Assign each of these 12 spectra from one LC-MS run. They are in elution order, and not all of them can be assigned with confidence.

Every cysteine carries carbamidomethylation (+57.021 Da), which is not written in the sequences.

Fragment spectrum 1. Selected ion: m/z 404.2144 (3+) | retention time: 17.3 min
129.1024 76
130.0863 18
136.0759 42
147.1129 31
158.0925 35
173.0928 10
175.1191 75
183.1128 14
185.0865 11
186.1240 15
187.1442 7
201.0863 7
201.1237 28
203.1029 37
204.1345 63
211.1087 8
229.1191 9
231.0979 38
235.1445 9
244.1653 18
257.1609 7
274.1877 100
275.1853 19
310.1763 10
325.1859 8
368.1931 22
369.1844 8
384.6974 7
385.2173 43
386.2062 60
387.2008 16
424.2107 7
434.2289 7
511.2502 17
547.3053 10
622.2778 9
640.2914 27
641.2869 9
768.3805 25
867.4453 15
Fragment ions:
147.11,y1
310.18,y2
424.21,y3
511.25,y4
640.29,y5
768.38,y6
384.70,y6²⁺
867.45,y7
434.23,y7²⁺
129.10,y1-H2O
130.09,y1-NH3
622.28,y5-H2O
187.14,a2
136.08,immonium Y
Peptide call: ITEVKESNYK
Match probability: 0.99
Runners-up: none
PTMs: none
Explained intensity: 31%
Backbone bonds with an ion: 7 of 9
Neutral mass: 1209.621 Da

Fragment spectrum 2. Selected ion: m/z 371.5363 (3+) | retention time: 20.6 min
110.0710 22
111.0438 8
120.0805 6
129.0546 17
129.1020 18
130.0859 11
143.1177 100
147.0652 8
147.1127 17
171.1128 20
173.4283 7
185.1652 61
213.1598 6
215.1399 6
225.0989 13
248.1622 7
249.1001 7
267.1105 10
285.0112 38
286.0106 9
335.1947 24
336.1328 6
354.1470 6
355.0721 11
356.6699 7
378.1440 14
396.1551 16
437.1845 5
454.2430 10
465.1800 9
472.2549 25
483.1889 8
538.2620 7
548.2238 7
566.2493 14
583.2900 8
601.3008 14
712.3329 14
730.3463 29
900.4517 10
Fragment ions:
147.11,y1
248.16,y2
335.19,y3
472.25,y4
601.30,y5
730.35,y6
900.45,y8
213.16,b2
129.10,y1-H2O
130.09,y1-NH3
454.24,y4-H2O
583.29,y5-H2O
712.33,y6-H2O
356.67,y6-H2O²⁺
185.17,a2
143.12,GL-CO internal
171.11,GL internal
225.10,HS internal
249.10,EH-H2O internal
267.11,EH internal
378.14,EEH-H2O internal
396.16,EEH internal
483.19,EEHS internal
110.07,immonium H
Peptide call: LVGLEEHSTK
Match probability: 0.99
Runners-up: none
PTMs: none
Explained intensity: 74%
Backbone bonds with an ion: 7 of 9
Neutral mass: 1111.587 Da

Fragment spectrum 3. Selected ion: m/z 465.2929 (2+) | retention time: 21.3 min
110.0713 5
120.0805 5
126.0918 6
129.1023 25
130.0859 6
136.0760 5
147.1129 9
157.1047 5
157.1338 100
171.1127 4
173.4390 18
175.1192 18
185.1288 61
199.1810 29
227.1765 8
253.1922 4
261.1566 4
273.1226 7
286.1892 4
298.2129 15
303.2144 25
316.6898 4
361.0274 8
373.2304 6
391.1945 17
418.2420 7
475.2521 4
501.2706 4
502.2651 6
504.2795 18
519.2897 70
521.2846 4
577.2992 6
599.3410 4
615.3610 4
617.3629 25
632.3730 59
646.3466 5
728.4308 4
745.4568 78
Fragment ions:
147.11,y1
303.21,y2
418.24,y3
519.29,y4
632.37,y5
316.69,y5²⁺
745.46,y6
373.23,y6²⁺
185.13,b2
298.21,b3
129.10,y1-H2O
130.09,y1-NH3
286.19,y2-NH3
502.27,y4-NH3
728.43,y6-NH3
157.13,a2
199.18,IL-CO internal
227.18,IL internal
Peptide call: AILITDRK
Match probability: 0.99
Runners-up: none
PTMs: none
Explained intensity: 74%
Backbone bonds with an ion: 6 of 7
Neutral mass: 928.571 Da

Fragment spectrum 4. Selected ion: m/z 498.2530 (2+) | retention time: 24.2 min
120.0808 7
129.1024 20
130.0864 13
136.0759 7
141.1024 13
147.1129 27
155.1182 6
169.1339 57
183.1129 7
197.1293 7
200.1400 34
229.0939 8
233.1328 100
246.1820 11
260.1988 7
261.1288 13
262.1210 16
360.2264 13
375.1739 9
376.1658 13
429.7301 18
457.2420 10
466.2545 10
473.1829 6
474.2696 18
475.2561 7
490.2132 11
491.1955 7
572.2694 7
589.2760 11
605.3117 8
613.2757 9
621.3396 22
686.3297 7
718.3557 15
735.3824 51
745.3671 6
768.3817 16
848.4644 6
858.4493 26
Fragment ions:
147.11,y1
246.18,y2
360.23,y3
474.27,y4
621.34,y5
735.38,y6
848.46,y7
261.13,b2
375.17,b3
129.10,y1-H2O
130.09,y1-NH3
457.24,y4-NH3
718.36,y6-NH3
197.13,b2-CH4SO
686.33,b6-CH4SO
233.13,a2
466.25,parent-CH4SO²⁺
229.09,NN internal
262.12,NF internal
376.17,NFN internal
120.08,immonium F
Peptide call: M[+15.9949]INFNNVK
Match probability: 0.99
Runners-up: none
PTMs: oxidation on M1
Explained intensity: 60%
Backbone bonds with an ion: 7 of 7
Neutral mass: 994.491 Da

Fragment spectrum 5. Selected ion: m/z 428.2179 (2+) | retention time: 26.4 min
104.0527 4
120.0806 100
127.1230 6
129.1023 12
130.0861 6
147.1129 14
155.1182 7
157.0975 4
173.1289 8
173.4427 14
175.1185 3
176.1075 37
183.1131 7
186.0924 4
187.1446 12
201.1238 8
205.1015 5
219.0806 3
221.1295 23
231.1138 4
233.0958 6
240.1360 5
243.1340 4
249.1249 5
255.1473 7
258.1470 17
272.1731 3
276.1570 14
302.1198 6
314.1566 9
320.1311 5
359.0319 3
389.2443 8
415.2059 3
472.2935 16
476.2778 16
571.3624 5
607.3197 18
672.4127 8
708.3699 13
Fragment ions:
147.11,y1
276.16,y2
389.24,y3
476.28,y4
607.32,y5
708.37,y6
249.12,b2
129.10,y1-H2O
130.09,y1-NH3
258.15,y2-H2O
231.11,b2-H2O
221.13,a2
173.13,SL-CO internal
183.11,SL-H2O internal
201.12,SL internal
219.08,MS internal
302.12,TMS-H2O internal
320.13,TMS internal
104.05,immonium M
120.08,immonium F
Peptide call: FTMSLEK
Match probability: 0.99
Runners-up: none
PTMs: none
Explained intensity: 64%
Backbone bonds with an ion: 6 of 6
Neutral mass: 854.421 Da

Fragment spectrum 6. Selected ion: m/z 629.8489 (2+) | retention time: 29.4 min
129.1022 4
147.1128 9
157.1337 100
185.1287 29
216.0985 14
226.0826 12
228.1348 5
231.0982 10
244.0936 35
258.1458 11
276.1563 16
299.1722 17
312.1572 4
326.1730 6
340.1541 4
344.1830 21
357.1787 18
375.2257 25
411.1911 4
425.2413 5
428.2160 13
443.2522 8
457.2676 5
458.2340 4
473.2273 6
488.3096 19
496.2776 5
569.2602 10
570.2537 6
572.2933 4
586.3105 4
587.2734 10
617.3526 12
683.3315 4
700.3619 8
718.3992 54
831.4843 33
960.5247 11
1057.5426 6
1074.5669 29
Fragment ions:
147.11,y1
276.16,y2
375.23,y3
488.31,y4
617.35,y5
718.40,y6
831.48,y7
960.52,y8
1074.57,y9
185.13,b2
299.17,b3
428.22,b4
129.10,y1-H2O
258.15,y2-H2O
1057.54,y9-NH3
411.19,b4-NH3
157.13,a2
216.10,NE-CO internal
226.08,NE-H2O internal
228.13,IN internal
231.10,TE internal
244.09,NE internal
326.17,EIT-H2O internal
344.18,EIT internal
357.18,INE internal
443.25,TEIV internal
457.27,ITEI internal
473.23,EITE internal
Peptide call: AINEITEIVEK
Match probability: 0.50
Runners-up: ALNEITEIVEK (0.50)
The I/L forms fit the peaks equally well.
Neutral mass: 1257.683 Da

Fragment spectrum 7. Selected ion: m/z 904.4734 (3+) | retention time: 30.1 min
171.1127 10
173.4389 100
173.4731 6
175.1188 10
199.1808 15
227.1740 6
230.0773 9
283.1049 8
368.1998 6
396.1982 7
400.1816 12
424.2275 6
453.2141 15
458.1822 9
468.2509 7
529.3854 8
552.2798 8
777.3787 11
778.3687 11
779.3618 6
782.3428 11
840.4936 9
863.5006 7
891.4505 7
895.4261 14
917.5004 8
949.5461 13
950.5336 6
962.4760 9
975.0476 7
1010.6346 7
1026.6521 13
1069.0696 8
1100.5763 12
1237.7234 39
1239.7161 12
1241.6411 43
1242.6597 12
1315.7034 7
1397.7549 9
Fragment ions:
175.12,y1
529.39,y4
1237.72,y11
171.11,b2
400.18,b4
Peptide call: GLNDLDADGVQTM[+15.9949]KPNPTLADLLKR
Match probability: 0.90
Runners-up: none
PTMs: oxidation on M13
Explained intensity: 15%
Backbone bonds with an ion: 5 of 24
Neutral mass: 2710.398 Da

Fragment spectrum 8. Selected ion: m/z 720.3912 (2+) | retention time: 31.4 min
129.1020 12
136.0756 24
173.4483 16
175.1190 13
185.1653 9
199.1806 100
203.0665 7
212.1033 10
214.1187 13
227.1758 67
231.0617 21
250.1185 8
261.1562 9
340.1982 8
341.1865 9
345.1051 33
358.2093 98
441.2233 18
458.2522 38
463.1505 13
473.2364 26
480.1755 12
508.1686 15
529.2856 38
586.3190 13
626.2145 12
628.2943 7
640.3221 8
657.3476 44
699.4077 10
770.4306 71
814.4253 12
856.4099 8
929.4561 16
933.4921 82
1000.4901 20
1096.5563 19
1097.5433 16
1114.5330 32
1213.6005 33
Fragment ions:
261.16,y2
358.21,y3
473.24,y4
586.32,y5
699.41,y6
814.43,y7
929.46,y8
1000.49,y9
1114.53,y10
1213.60,y11
227.18,b2
129.10,y1-H2O
340.20,y3-H2O
341.19,y3-NH3
199.18,a2
212.10,PN internal
214.12,VN internal
Peptide call: IIVNADDLLDPNK
Match probability: 0.99
Runners-up: none
PTMs: none
Explained intensity: 48%
Backbone bonds with an ion: 10 of 12
Neutral mass: 1438.768 Da
Likely also present: DDNYYLQAPWR [z=2] - y1 175.12, b2 231.06, b3 345.11, y3 458.25, b4 508.17, y4 529.29, y5 657.35, y6 770.43, y7 933.49, y8 1096.56

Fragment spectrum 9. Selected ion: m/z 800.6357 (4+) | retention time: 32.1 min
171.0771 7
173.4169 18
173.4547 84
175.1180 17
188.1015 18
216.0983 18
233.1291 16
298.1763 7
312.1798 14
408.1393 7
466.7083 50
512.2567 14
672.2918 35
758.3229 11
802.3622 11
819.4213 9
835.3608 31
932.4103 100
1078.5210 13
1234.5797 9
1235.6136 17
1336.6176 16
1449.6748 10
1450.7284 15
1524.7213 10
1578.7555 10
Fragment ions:
175.12,y1
312.18,y2
512.26,y4
672.29,y5
835.36,y6
932.41,y7
466.71,y7²⁺
216.10,b2
1336.62,b11
188.10,a2
408.14,YED internal
Peptide call: NTSEFIRPFDEIKVAYEDIPYCAEHR
Match probability: 0.90
Runners-up: none
PTMs: only the fixed ones
Explained intensity: 57%
Backbone bonds with an ion: 8 of 25
Neutral mass: 3198.514 Da

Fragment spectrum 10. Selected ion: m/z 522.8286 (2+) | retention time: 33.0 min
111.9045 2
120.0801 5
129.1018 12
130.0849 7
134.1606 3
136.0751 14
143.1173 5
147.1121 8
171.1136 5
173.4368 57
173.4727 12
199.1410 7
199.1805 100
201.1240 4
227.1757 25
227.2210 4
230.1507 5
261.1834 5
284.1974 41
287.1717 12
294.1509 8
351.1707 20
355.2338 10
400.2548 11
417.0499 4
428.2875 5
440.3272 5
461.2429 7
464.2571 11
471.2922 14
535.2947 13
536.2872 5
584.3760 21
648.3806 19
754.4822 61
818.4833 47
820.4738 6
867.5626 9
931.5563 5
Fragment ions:
147.11,y1
294.15,y2
351.17,y3
464.26,y4
535.29,y5
648.38,y6
818.48,y8
931.56,y9
227.18,b2
284.20,b3
129.10,y1-H2O
130.08,y1-NH3
230.15,y2-CH4SO
287.17,y3-CH4SO
400.25,y4-CH4SO
471.29,y5-CH4SO
584.38,y6-CH4SO
754.48,y8-CH4SO
199.18,a2
143.12,IG-CO internal
171.11,IG internal
355.23,GILA internal
Peptide call: IIGILALGM[+15.9949]K
Match probability: 0.99
Runners-up: none
PTMs: oxidation on M9
Explained intensity: 75%
Backbone bonds with an ion: 9 of 9
Neutral mass: 1043.643 Da

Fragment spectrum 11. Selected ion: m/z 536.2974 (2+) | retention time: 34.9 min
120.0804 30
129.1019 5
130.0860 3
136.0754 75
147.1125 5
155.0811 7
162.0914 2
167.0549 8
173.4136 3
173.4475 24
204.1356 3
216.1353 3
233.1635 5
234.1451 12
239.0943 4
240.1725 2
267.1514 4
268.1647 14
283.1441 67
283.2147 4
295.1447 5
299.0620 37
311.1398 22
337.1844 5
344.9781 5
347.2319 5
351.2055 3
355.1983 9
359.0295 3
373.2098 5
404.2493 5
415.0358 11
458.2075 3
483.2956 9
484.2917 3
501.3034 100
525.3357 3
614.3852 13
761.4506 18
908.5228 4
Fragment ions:
147.11,y1
234.15,y2
347.23,y3
404.25,y4
501.30,y5
614.39,y6
761.45,y7
908.52,y8
311.14,b2
458.21,b3
129.10,y1-H2O
130.09,y1-NH3
216.14,y2-H2O
483.30,y5-H2O
283.14,a2
155.08,PG internal
267.15,FF-CO internal
268.16,IPG internal
295.14,FF internal
355.20,PGLS internal
120.08,immonium F
136.08,immonium Y
Peptide call: YFFIPGLSK
Match probability: 0.99
Runners-up: none
PTMs: none
Explained intensity: 76%
Backbone bonds with an ion: 8 of 8
Neutral mass: 1070.580 Da

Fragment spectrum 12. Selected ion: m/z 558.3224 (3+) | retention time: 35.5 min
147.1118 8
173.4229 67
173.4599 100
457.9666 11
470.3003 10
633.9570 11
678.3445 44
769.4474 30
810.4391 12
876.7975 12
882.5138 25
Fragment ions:
147.11,y1
678.34,y6
470.30,b4
769.45,b7
882.51,b8
Peptide call: KIDLVAELLPSFEAK
Match probability: 0.90
Runners-up: none
PTMs: none
Explained intensity: 36%
Backbone bonds with an ion: 5 of 14
Neutral mass: 1671.945 Da

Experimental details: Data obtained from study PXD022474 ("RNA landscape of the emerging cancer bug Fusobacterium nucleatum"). The biological material was derived from Fusobacterium nucleatum subsp. nucleatum ATCC 23726. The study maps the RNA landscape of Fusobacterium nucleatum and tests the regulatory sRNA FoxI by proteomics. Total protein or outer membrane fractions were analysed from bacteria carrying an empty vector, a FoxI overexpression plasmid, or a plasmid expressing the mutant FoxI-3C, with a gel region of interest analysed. Sample details: strain: ATCC 23726. For digestion, trypsin was used. Acquired on Orbitrap Fusion with HCD.